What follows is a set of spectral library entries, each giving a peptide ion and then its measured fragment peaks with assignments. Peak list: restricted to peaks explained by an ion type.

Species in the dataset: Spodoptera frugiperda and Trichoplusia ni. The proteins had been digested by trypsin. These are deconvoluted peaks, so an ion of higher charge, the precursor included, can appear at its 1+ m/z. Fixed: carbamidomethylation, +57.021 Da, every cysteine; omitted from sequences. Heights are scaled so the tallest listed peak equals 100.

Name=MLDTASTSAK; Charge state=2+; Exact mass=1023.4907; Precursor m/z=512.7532
# peak_mz | Abundance (%) | assignment
129.102 | 42 | y1-H2O
130.086 | 10 | y1-NH3
147.113 | 15 | y1
201.124 | 3 | y2-NH3
217.137 | 100 | a2
218.148 | 5 | y2
245.132 | 10 | b2
270.108 | 7 | int(DTA-H2O)
288.120 | 3 | int(DTA)
305.182 | 15 | y3
360.159 | 3 | b3
375.150 | 3 | int(DTAS)
406.230 | 9 | y4
493.263 | 14 | y5
564.299 | 10 | y6
665.345 | 16 | y7
762.361 | 8 | y8-H2O
780.373 | 37 | y8
893.457 | 13 | y9
$$$$
Confidence: very high

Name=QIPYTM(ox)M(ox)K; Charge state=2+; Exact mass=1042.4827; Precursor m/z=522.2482
# peak_mz | Abundance (%) | assignment
129.102 | 84 | y1-H2O
130.086 | 57 | y1-NH3
136.076 | 17 | imm Y
147.113 | 67 | y1
214.155 | 100 | a2
224.140 | 14 | b2-H2O
242.150 | 10 | b2
294.144 | 13 | y2
362.171 | 7 | int(PYT)
377.187 | 9 | y3-CH4SO
478.233 | 21 | y4-CH4SO
542.231 | 12 | y4
641.297 | 16 | y5-CH4SO
705.295 | 9 | y5
738.349 | 49 | y6-CH4SO
802.347 | 29 | y6
$$$$
Confidence: very high